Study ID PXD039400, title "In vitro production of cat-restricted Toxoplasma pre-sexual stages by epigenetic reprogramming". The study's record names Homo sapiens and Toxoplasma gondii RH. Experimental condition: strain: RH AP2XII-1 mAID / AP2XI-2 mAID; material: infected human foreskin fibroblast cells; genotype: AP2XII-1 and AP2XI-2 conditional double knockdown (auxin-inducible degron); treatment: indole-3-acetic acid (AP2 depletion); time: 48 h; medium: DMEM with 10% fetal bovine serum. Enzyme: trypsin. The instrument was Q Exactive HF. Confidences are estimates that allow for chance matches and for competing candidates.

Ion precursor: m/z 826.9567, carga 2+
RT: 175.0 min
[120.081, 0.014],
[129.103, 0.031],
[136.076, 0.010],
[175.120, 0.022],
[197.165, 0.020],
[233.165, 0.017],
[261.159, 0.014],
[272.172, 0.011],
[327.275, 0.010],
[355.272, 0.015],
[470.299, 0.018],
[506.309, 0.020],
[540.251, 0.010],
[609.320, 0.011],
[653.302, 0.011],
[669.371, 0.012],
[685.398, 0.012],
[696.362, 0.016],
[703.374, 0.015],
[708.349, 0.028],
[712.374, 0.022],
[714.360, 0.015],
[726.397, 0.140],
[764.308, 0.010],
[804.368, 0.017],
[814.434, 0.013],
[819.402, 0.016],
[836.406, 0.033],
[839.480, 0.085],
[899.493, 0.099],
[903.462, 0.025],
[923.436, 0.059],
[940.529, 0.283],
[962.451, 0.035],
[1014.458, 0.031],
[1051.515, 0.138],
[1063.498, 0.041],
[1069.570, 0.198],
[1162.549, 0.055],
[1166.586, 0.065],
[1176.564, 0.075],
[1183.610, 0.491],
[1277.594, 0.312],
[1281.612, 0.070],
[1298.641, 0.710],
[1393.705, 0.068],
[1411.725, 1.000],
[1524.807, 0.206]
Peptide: KIIDNETLGYFLAR
Assignment confidence: very strong, 99%
Other possibilities: none
Modified residues: none
Formula: C76H121N19O22
Theoretical neutral mass: 1651.8934 Da
Mass error: +3.3 ppm
Intensity explained: 76%
Cleavages seen: 11 of 13
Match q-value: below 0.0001
Taxon: Toxoplasma gondii
Precursor neutral mass: 1651.899 Da
Order not fixed by the main ion series: F11-A13
Fragment assignments:
m/z 120.081: imm. F
m/z 136.076: imm. Y
m/z 175.120: y1
m/z 233.165: int FL-28
m/z 261.159: int FL
m/z 327.275: a3
m/z 355.272: b3
m/z 470.299: b4
m/z 506.309: y4
m/z 669.371: y5
m/z 696.362: b6-17
m/z 726.397: y6
m/z 814.434: b7
m/z 839.480: y7
m/z 940.529: y8
m/z 1069.570: y9
m/z 1166.586: y10-17
m/z 1183.610: y10
m/z 1281.612: y11-17
m/z 1298.641: y11
m/z 1393.705: y12-18
m/z 1411.725: y12
m/z 1524.807: y13